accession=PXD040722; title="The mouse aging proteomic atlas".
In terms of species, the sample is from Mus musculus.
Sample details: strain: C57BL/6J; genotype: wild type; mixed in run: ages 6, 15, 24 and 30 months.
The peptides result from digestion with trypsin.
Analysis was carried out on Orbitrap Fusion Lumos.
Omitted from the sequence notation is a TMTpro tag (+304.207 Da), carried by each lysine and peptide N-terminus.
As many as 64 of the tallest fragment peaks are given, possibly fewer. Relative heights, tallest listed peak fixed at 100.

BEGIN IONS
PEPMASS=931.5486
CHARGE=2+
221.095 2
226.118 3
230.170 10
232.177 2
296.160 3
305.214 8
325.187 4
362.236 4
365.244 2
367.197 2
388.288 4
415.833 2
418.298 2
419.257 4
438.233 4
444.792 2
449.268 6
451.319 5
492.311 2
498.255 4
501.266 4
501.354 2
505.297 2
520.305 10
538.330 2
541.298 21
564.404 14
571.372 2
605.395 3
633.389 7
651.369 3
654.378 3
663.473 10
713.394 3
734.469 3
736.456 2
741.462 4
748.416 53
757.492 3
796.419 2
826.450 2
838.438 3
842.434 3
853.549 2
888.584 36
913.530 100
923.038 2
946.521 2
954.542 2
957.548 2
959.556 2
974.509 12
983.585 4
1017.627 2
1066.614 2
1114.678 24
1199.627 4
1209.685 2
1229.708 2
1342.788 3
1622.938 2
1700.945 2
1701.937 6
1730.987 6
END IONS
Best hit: GSALDPEPQVKL [very strong]
Mods: only the fixed ones
Elemental formula: C71[13C]14H142N16[15N]4O25
Theoretical neutral mass: 1861.0806 Da
Explained intensity: 50%
Bond coverage: 10 of 11
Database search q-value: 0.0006
Protein: Heterochromatin protein 1-binding protein 3 (Hp1bp3, Q3TEA8)
Precursor neutral mass: 1861.083 Da
Residues the ladder does not order: P8-Q9
What each peak is:
748.416  b5
888.584  y5
1114.678  y7
564.404  y2
974.509  b7
520.305  b3
663.473  y3
305.214  intact tag
633.389  b4
1730.987  b11
449.268  b2
362.236  b1
325.187  internal-PQV
1199.627  b9
983.585  internal-PEPQVK
757.492  internal-PQVK
605.395  a4
1342.788  y9
226.118  internal-PQ
1017.627  y6
923.038  p-NH3^2
492.311  a3
1229.708  y8
946.521  a7